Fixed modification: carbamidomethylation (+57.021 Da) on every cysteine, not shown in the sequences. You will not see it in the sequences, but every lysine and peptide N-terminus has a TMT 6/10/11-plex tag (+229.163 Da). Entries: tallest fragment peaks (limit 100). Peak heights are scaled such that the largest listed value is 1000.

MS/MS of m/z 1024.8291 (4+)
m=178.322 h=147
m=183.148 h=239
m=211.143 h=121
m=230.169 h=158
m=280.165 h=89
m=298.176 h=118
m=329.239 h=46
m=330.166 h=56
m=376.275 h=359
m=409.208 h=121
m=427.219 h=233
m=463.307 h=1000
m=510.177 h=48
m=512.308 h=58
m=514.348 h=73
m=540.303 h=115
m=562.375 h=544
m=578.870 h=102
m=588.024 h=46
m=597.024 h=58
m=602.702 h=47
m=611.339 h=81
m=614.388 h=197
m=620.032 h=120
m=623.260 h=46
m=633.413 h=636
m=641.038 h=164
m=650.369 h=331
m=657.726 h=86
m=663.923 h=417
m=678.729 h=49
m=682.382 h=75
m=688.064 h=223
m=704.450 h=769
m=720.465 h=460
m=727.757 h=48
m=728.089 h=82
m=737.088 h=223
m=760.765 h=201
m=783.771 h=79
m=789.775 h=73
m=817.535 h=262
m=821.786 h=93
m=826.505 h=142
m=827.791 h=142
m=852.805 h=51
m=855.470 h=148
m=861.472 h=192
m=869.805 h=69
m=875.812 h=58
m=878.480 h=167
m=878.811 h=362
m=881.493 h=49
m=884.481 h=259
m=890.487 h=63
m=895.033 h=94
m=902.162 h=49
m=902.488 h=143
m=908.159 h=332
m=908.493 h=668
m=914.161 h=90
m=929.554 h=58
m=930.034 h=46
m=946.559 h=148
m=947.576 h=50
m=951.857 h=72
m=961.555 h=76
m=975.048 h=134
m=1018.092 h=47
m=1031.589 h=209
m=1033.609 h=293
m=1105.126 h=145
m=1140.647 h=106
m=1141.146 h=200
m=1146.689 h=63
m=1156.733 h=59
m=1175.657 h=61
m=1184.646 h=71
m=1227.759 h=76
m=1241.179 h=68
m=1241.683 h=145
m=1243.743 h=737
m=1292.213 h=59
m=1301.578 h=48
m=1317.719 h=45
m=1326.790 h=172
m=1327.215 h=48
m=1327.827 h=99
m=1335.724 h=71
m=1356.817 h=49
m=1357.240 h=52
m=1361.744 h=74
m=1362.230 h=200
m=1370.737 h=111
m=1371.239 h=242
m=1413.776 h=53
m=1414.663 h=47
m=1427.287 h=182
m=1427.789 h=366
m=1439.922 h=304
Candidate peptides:
1) VLKEVEAVIPDHCIFASNTSALPISEIAAVSK: 99%
Modified residues: only the fixed ones
Monoisotopic mass: 4095.2898 Da
Error: -0.6 ppm
Cleavages seen: 26 of 31
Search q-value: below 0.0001
Protein: Trifunctional enzyme subunit alpha, mitochondrial (HADHA, P40939)
Location: 458-489
Organism: Homo sapiens
Neutral mass: 4095.287 Da
Annotation: internal IP-CO at 183.15, internal IP at 211.14, tag ion at 230.17, internal PIS-H2O at 280.17, internal PIS at 298.18, b1 at 329.24, internal ISE at 330.17, y1 at 376.28, internal PISE at 427.22, y2 at 463.31, internal PDHC at 510.18, b5++ at 514.35, internal PISEI at 540.30, y3 at 562.38, b6++ at 578.87, b12+++ at 597.02, internal PISEIA at 611.34, b7++ at 614.39, internal PDHCI at 623.26, y4 at 633.41, b13+++ at 650.37, b8++ at 663.92, b14+++ at 688.06, y5 at 704.45, b9++ at 720.47, b15+++ at 737.09, b16+++ at 760.77, b17+++ at 789.78, y6 at 817.54, b11++ at 826.51, b18+++ at 827.79, b19+++ at 861.47, b20+++ at 890.49, b12++ at 895.03, b21+++ at 914.16, y7-NH3 at 929.55, b22+++ at 951.86, b13++ at 975.05, b14++ at 1031.59, y8 at 1033.61, b15++ at 1105.13, b16++ at 1140.65, b16++ M+1 at 1141.15, y9 at 1146.69, b6 at 1156.73, b17-NH3++ at 1175.66, b18++ at 1241.18, b18++ M+1 at 1241.68, y10 at 1243.74, y11 at 1356.82, b21-H2O++ at 1361.74, b21-NH3++ at 1362.23, b21++ at 1370.74, b21++ M+1 at 1371.24, b22++ at 1427.29, b22++ M+1 at 1427.79, b9 at 1439.92

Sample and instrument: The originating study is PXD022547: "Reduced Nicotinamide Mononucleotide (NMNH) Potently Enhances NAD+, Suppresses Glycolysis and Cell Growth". Sample species: Homo sapiens. The peptides result from digestion with trypsin. MS/MS on Orbitrap Fusion Lumos, fragmentation by HCD.